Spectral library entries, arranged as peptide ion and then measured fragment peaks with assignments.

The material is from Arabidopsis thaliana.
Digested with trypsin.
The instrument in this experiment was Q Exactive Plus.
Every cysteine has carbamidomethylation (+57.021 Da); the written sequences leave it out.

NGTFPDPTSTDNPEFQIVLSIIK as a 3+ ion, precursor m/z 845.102
101.071 : 11 [Imm-Q], 110.071 : 8, 120.080 : 100 [Imm-F], 129.103 : 26 [y1-H2O], 130.065 : 7, 130.086 : 9 [y1-NH3], 136.075 : 30, 147.112 : 27 [y1],
159.092 : 11, 169.133 : 8, 171.111 : 8 [internal-PT-CO], 172.071 : 9 [b2], 175.119 : 19, 183.149 : 8, 185.128 : 7, 187.145 : 7 [y3++],
197.127 : 8, 199.108 : 17 [internal-PT], 201.122 : 14 [internal-LS], 211.143 : 11, 213.160 : 4 [internal-IV], 215.137 : 9, 219.149 : 12, 227.102 : 31 [internal-PE],
233.165 : 4, 247.140 : 12, 255.108 : 44 [b3-H2O], 260.195 : 20 [y2], 261.158 : 9, 273.119 : 21 [b3], 276.133 : 9 [internal-FQ], 374.173 : 4 [internal-PEF],
402.173 : 23 [b4-H2O], 460.310 : 17 [y4], 502.221 : 10, 541.769 : 5, 544.289 : 10, 573.400 : 15 [y5], 583.282 : 18, 592.284 : 10,
617.262 : 4, 643.885 : 4 [y11++], 672.467 : 23 [y6], 673.460 : 7, 714.285 : 7, 743.357 : 69, 753.848 : 10, 785.542 : 24 [y7],
810.381 : 10, 827.452 : 4, 913.616 : 18 [y8], 919.437 : 15, 920.465 : 9, 969.454 : 17, 970.438 : 8, 1060.678 : 16 [y9],
1133.491 : 7 [b11], 1165.582 : 15, 1166.559 : 9, 1183.561 : 11, 1247.530 : 13 [b12], 1286.761 : 13 [y11], 1296.669 : 9, 1359.640 : 7
Est. probability: 99%

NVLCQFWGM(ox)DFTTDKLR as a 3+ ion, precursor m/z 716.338
101.071 : 8 [Imm-Q], 120.080 : 25 [Imm-F], 127.086 : 10, 129.065 : 4, 129.102 : 16, 131.117 : 6, 133.041 : 6 [Imm-C(cam)], 136.075 : 21,
141.101 : 13, 147.112 : 7, 159.091 : 10 [Imm-W], 169.097 : 12, 171.111 : 5, 175.119 : 13 [y1], 178.064 : 6, 185.164 : 4,
186.123 : 100 [a2], 205.097 : 4, 214.116 : 44 [b2], 226.118 : 4, 246.126 : 5 [internal-LC-CO], 248.137 : 5 [internal-QF-CO], 274.119 : 14 [internal-LC], 276.132 : 4 [internal-QF],
289.094 : 19 [internal-CQ], 311.171 : 5, 318.181 : 5, 327.203 : 15 [b3], 402.180 : 9 [internal-LCQ], 416.299 : 12 [y3], 436.166 : 11 [internal-CQF], 506.236 : 4,
549.246 : 6 [internal-LCQF], 600.294 : 5 [y10++], 632.371 : 7 [y5], 693.334 : 6 [y11++], 733.421 : 11 [y6], 745.419 : 8, 766.854 : 5 [y12++], 803.450 : 4,
822.373 : 5 [y13-NH3++], 822.886 : 5, 830.891 : 4 [y13++], 844.489 : 7, 878.911 : 4 [y14-CH4SO++], 880.496 : 10 [y7], 881.484 : 5, 910.894 : 4 [y14++],
911.389 : 5 [y14++ isotope], 935.445 : 4 [y15-CH4SO++], 935.931 : 4, 957.570 : 4, 967.433 : 5 [y15++], 967.948 : 7, 995.513 : 7 [y8], 1104.622 : 5,
1135.551 : 13, 1136.574 : 8, 1199.550 : 15 [y10], 1200.575 : 8, 1321.651 : 6 [y11-CH4SO], 1385.629 : 8 [y11], 1386.668 : 5, 1532.677 : 4
Est. probability: 99%

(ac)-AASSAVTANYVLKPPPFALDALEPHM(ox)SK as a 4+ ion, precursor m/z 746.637
114.054 : 17 [b1], 120.080 : 28 [Imm-F], 129.102 : 59 [y1-H2O], 131.081 : 15 [internal-AS-CO], 136.075 : 17 [Imm-Y], 143.118 : 12 [internal-AV-CO], 157.059 : 13, 159.076 : 18 [internal-AS],
171.112 : 9 [internal-AV], 177.101 : 12, 185.092 : 98 [b2], 201.122 : 14 [internal-VT], 210.088 : 15, 228.098 : 32 [internal-ASS-H2O], 242.185 : 24 [internal-LK], 244.128 : 21 [a3],
246.109 : 10 [internal-ASS], 254.113 : 45 [b3-H2O], 254.148 : 13 [internal-AVT-H2O], 272.124 : 41 [b3], 272.158 : 9 [internal-AVT], 278.114 : 10 [internal-NY], 287.132 : 16 [internal-TAN], 299.136 : 9,
300.155 : 11 [internal-ALD], 313.150 : 9, 323.133 : 65, 341.142 : 64 [b4-H2O], 349.147 : 12, 377.178 : 18, 381.176 : 17 [y3], 412.179 : 72 [b5-H2O],
430.187 : 21 [b5], 448.212 : 10, 450.201 : 15 [internal-TANY], 510.271 : 10 [internal-PPPFA], 518.235 : 14 [y4], 532.240 : 9, 544.277 : 9 [internal-PFALD], 549.261 : 19,
550.278 : 10, 551.294 : 24 [y5-CH4SO], 615.288 : 100 [y5], 621.326 : 15, 662.344 : 12, 726.310 : 10 [y6-H2O], 738.382 : 29, 739.376 : 10,
744.332 : 21 [y6], 781.358 : 34, 784.893 : 9 [y14++], 785.394 : 10 [y14++ isotope], 801.420 : 9 [y15-CH4SO++], 809.419 : 10, 833.422 : 55 [y15++], 834.910 : 11,
857.409 : 23 [y7], 882.403 : 32, 928.462 : 21 [y8], 1003.550 : 9 [y18++], 1043.485 : 28 [y9], 1247.575 : 9, 1665.789 : 16, 1666.826 : 16
Est. probability: 99%

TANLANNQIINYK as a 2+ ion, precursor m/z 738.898
101.071 : 14 [Imm-Q], 110.071 : 11, 120.080 : 15, 129.103 : 60 [y1-H2O], 130.087 : 22 [y1-NH3], 136.076 : 28 [Imm-Y], 145.097 : 65 [a2], 147.112 : 46 [y1],
169.133 : 15, 173.091 : 62 [b2], 173.127 : 8, 175.120 : 26, 183.112 : 11, 183.150 : 13, 185.165 : 12, 186.086 : 17 [internal-AN],
199.108 : 8, 200.139 : 55 [internal-NL-CO], 201.122 : 11, 211.144 : 17, 213.159 : 10, 215.140 : 8, 216.098 : 11, 217.135 : 14,
228.135 : 39 [internal-NL], 240.133 : 8, 242.151 : 14 [internal-QI], 244.165 : 20, 250.116 : 8, 259.141 : 9 [a3], 260.160 : 7, 287.133 : 100 [b3],
288.142 : 10, 299.171 : 19 [internal-ANL], 310.175 : 40 [y2], 333.192 : 15, 357.151 : 10 [internal-NNQ], 372.226 : 23 [a4], 382.211 : 9 [b4-H2O], 400.217 : 27 [b4],
407.196 : 16 [y3-NH3], 407.266 : 14, 424.219 : 89 [y3], 426.232 : 12, 454.228 : 11 [b5-NH3], 470.238 : 8 [internal-NNQI], 471.262 : 11 [b5], 529.312 : 18,
537.301 : 62 [y4], 541.268 : 11, 593.345 : 14, 626.372 : 28, 650.384 : 22 [y5], 741.417 : 16, 778.451 : 13 [y6], 892.493 : 21 [y7],
907.493 : 10, 989.505 : 12 [y8-NH3], 1006.517 : 49 [y8], 1060.546 : 10 [y9-NH3], 1077.557 : 72 [y9], 1190.676 : 13 [y10], 1191.643 : 10, 1304.680 : 9 [y11]
Est. probability: 99%